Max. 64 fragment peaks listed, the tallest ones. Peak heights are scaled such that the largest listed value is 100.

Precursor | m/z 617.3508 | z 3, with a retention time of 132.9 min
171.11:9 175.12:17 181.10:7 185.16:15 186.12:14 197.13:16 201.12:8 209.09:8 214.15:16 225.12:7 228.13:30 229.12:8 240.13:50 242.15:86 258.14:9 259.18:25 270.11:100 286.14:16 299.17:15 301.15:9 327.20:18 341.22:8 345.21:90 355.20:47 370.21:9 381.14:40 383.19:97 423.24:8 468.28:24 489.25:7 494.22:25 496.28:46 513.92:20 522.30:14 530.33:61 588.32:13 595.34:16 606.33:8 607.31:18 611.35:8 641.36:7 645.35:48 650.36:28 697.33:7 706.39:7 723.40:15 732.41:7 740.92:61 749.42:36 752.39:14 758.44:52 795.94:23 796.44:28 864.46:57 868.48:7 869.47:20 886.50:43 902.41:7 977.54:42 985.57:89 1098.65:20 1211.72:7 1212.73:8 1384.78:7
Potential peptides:
* AGIQPGDLIVQIDGKPTK, confident
Modified residues: none
Elemental formula: C82H140N22O26
Theoretical neutral mass: 1849.0309 Da
Precursor mass error: -0.2 ppm
Matched intensity: 64%
Bonds covered: 9 of 17
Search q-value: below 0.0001
Protein's organism: Pseudomonas aeruginosa
Neutral mass: 1849.031 Da
Peak annotations: 171.11 -> internal GI; 186.12 -> internal GK; 201.12 -> internal DL-CO; 214.15 -> a3; 228.13 -> internal VQ; 229.12 -> internal DL; 242.15 -> b3; 270.11 -> internal PGD; 286.14 -> internal GDL; 299.17 -> internal GIQ; 301.15 -> internal DGK; 327.20 -> y3-H2O; 341.22 -> internal IVQ; 345.21 -> y3; 370.21 -> b4; 383.19 -> internal PGDL; 496.28 -> internal PGDLI; 530.33 -> y5; 595.34 -> internal PGDLIV; 645.35 -> y6; 732.41 -> y14-NH3 2+; 740.92 -> y14 2+; 752.39 -> b8; 758.44 -> y7; 795.94 -> y15-H2O 2+; 796.44 -> y15-H2O 2+ 13C; 868.48 -> y8-H2O; 869.47 -> y8-NH3; 886.50 -> y8; 985.57 -> y9; 1098.65 -> y10

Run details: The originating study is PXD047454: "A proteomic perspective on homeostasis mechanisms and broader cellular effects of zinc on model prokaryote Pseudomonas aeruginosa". Organism: Pseudomonas aeruginosa PAO1. Recorded for this sample: material: cells; medium: M9 minimal medium; time: 16 h (mid-log phase). Cleaved with trypsin. Source instrument: Q Exactive.